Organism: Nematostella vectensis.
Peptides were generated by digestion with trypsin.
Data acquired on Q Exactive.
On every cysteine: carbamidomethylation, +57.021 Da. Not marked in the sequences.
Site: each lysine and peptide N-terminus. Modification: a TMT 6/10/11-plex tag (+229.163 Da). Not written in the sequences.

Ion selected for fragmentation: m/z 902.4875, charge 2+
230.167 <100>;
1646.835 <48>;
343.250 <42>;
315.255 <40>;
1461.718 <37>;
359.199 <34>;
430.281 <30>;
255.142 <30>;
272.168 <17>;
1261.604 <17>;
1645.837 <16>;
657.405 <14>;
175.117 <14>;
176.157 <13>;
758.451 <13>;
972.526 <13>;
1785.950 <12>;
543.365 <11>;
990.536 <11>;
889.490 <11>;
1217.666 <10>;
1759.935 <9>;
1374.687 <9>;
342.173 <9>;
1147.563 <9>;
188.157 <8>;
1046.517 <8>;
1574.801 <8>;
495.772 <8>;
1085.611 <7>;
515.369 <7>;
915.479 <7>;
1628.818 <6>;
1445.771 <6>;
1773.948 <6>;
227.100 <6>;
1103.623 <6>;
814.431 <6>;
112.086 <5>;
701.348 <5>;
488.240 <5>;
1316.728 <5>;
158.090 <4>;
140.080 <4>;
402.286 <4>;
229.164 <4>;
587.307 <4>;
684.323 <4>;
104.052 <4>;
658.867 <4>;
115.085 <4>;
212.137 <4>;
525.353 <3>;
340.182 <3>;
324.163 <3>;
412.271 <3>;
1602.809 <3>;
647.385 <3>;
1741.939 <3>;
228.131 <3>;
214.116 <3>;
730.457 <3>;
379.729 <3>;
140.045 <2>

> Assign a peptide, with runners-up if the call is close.
  ISLNTMTLNVESPR, 0.99

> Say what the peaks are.
175.117: y(1), 272.168: y(2), 359.199: y(3), 488.240: y(4), 587.307: y(5), 701.348: y(6), 814.431: y(7), 915.479: y(8), 1046.517: y(9), 1147.563: y(10), 1261.604: y(11), 1374.687: y(12), 1461.718: y(13), 343.250: b(1), 430.281: b(2), 543.365: b(3), 657.405: b(4), 758.451: b(5), 889.490: b(6), 990.536: b(7), 1103.623: b(8), 1217.666: b(9), 1316.728: b(10), 1445.771: b(11), 158.090: y(1)-NH3, 255.142: y(2)-NH3, 342.173: y(3)-NH3, 684.323: y(6)-NH3, 412.271: b(2)-H2O, 525.353: b(3)-H2O, 972.526: b(7)-H2O, 1085.611: b(8)-H2O, 315.255: a(1), 402.286: a(2), 515.369: a(3), 730.457: a(5), 214.116: NV internal, 228.131: LN internal, 104.052: immonium M, 112.086: immonium R-NH3, 230.167: tag ion

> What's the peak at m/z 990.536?
m/z 990.536 is identified as b(7), representing the first 7 residues (ISLNTMT), charge 1+.